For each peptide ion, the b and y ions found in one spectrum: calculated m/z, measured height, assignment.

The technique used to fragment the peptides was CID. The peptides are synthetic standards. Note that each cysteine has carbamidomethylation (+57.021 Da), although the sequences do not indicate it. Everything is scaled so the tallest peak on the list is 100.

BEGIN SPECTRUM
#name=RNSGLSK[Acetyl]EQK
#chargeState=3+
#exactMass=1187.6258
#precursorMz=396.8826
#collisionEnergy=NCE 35
m/z	I	Annotation
147.113	6	y1
208.106	2	b4^2+
264.648	9	b5^2+
271.151	1	b2
275.171	4	y2
287.663	5	y4^2+
308.164	12	b6^2+
331.179	35	y5^2+
358.183	19	b3
387.721	100	y6^2+
404.214	8	y3
415.205	40	b4
416.232	9	y7^2+
457.738	14	b8^2+
459.748	4	y8^2+
516.770	4	y9^2+
521.767	11	b9^2+
528.289	24	b5
574.320	8	y4
615.321	3	b6
661.352	21	y5
END SPECTRUM

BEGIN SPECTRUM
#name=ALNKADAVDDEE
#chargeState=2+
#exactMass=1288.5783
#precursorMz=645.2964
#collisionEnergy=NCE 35
m/z	I	Annotation
277.103	5	y2
299.171	1	b3
392.130	4	y3
427.266	4	b4
498.303	6	b5
507.157	50	y4
553.236	4	y10^2+
571.770	12	b11^2+
606.225	12	y5
609.778	1	y11^2+
613.330	17	b6
677.262	9	y6
684.367	16	b7
783.436	100	b8
792.289	6	y7
863.326	4	y8
898.463	14	b9
991.421	2	y9
1013.490	11	b10
1105.464	6	y10
1142.532	13	b11
END SPECTRUM

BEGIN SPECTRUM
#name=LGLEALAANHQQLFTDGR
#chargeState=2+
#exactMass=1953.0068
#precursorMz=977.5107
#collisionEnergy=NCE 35
m/z	I	Annotation
284.197	2	b3
347.167	5	y3
413.239	6	b4
448.215	11	y4
484.277	11	b5
495.772	2	b10^2+
551.275	4	y9^2+
559.801	2	b11^2+
595.283	37	y5
597.361	6	b6
608.297	7	y10^2+
623.831	13	b12^2+
643.815	5	y11^2+
668.398	18	b7
679.334	10	y12^2+
680.373	1	b13^2+
708.367	32	y6
735.876	10	y13^2+
739.435	11	b8
771.395	32	y14^2+
804.431	4	b15^2+
836.426	65	y7
853.478	7	b9
890.455	13	b17^2+
892.458	18	y16^2+
920.969	10	y17^2+
964.485	44	y8
990.537	22	b10
1101.544	70	y9
1118.595	22	b11
1215.587	82	y10
1246.654	32	b12
1286.624	100	y11
1357.661	99	y12
1359.738	33	b13
1470.745	23	y13
1506.806	35	b14
1541.782	12	y14
1607.854	7	b15
1722.881	59	b16
1779.902	9	b17
END SPECTRUM